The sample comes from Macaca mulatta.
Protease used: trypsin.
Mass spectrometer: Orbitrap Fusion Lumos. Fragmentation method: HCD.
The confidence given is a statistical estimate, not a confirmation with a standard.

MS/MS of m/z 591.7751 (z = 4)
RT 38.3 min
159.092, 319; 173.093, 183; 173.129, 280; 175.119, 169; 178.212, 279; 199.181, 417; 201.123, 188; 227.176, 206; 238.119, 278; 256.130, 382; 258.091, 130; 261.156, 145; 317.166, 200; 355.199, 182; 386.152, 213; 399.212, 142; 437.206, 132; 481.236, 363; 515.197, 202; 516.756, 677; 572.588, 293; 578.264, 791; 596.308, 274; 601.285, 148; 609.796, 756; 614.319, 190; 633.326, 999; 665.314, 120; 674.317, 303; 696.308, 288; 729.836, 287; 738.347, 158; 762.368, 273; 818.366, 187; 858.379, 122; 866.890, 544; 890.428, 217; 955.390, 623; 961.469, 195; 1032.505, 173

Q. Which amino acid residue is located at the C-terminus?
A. Arginine, symbol R.

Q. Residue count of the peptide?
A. Peptide length = 21 residues.

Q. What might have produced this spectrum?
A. ATTVTGTPC[+57.0215]QEWAAQEPHSHR
Reliability: confident

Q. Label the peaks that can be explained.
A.
imm(W)	159.092
b2	173.093
internal TV-CO	173.129
y1	175.119
internal TV	201.123
b3-H2O	256.130
internal PC[+57.0215]	258.091
y5^2	317.166
b4-H2O	355.199
internal PC[+57.0215]Q	386.152
y3	399.212
y7-NH3^2	437.206
y8^2	481.236
internal PC[+57.0215]QE	515.197
y9^2	516.756
y14^3	578.264
y10-NH3^2	601.285
y10^2	609.796
b7-H2O	614.319
y5	633.326
y11-H2O^2	665.314
y11^2	674.317
y12-NH3^2	729.836
y12^2	738.347
y6	762.368
y13^2	818.366
y14-NH3^2	858.379
y14^2	866.890
y7	890.428
y8	961.469
y9	1032.505